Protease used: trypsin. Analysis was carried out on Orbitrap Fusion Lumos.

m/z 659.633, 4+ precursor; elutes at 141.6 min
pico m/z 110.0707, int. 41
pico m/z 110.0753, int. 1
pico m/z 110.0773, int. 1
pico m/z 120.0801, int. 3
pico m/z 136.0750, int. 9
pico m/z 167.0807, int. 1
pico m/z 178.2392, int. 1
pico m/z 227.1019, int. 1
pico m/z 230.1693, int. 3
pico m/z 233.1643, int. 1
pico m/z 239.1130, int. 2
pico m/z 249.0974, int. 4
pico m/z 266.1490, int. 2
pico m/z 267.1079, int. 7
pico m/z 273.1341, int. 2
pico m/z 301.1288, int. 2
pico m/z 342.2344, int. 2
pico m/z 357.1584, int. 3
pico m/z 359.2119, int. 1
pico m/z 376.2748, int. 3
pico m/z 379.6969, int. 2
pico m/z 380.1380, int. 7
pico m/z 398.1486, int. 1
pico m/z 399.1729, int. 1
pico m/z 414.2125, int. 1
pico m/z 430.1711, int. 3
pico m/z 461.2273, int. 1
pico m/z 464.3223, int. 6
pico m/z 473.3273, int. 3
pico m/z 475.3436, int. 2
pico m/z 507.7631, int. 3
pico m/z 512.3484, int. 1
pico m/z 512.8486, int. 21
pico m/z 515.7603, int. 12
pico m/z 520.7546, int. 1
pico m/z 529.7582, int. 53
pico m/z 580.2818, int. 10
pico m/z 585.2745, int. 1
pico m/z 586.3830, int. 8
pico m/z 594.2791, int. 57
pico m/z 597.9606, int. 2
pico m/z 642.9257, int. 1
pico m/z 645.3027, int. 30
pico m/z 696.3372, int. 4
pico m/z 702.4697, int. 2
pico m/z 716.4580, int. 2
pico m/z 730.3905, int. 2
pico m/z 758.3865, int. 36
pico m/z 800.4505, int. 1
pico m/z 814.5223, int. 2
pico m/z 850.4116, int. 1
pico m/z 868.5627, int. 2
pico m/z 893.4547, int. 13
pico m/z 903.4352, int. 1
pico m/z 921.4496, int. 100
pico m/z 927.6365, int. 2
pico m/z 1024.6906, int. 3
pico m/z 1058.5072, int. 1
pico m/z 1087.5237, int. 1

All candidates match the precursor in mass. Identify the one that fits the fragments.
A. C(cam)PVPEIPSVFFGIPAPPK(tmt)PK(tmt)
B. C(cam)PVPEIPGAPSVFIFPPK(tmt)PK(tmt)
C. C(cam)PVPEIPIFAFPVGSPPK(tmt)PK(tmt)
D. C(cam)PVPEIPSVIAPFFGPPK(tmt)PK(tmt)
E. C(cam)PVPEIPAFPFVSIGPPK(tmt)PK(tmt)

B
Compare the matched b and y ions: 9 for A, 14 for B, 9 for C, 9 for D and 9 for E.

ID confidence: 99%
Fragment ions: imm. F 120.0801; intact tag 230.1693; y5+++ 342.2344; b3 357.1584; y1 376.2748; y4++ 464.3223; y2 473.3273; y5++ 512.8486; y6++ 586.3830; y7++ 642.9257; b6 696.3372; y8++ 716.4580; b8 850.4116; a9 893.4547; b9-H2O 903.4352; b9 921.4496; y4 927.6365; y5 1024.6906; b11-H2O 1087.5237